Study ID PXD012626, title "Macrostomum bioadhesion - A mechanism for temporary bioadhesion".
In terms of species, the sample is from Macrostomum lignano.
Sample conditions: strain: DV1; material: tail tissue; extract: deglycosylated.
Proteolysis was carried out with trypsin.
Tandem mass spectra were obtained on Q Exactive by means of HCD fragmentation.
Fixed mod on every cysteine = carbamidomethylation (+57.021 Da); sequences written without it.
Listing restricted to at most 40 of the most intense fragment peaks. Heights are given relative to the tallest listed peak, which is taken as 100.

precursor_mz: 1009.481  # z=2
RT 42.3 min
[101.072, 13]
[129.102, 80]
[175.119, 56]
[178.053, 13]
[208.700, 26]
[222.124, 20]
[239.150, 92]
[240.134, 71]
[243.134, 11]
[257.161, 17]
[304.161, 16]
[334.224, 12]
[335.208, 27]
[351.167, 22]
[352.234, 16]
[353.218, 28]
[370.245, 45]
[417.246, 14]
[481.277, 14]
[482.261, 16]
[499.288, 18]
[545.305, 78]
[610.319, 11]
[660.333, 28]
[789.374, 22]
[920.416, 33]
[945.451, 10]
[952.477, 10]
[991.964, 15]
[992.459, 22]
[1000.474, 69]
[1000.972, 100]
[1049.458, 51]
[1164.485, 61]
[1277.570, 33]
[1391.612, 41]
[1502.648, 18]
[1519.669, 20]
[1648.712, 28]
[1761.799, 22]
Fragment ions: y1 (175.119), y2 (304.161), y3 (417.246), y4 (545.305), y5 (660.333), y6 (789.374), y7 (920.416), y8 (1049.458), y9 (1164.485), y10 (1277.570), y11 (1391.612), y12 (1519.669), y13 (1648.712), y14 (1761.799), y15++ (945.451), b2 (257.161), b3 (370.245), b4 (499.288), y12-NH3 (1502.648), b2-H2O (239.150), b2-NH3 (240.134), b3-H2O (352.234), b3-NH3 (353.218), b4-H2O (481.277), b4-NH3 (482.261), b5-NH3 (610.319), b8-NH3 (952.477), a1 (101.072), prec-H2O++ (1000.474), prec-NH3++ (1000.972), internal LE (243.134)
Possible peptides:
#1 QKLEQNLDEMEDQLER | firm
Modifications: none; Formula: C82H136N24O33S; Matched intensity: 82%; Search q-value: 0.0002; Precursor neutral mass: 2016.947 Da; Order taken from the database: none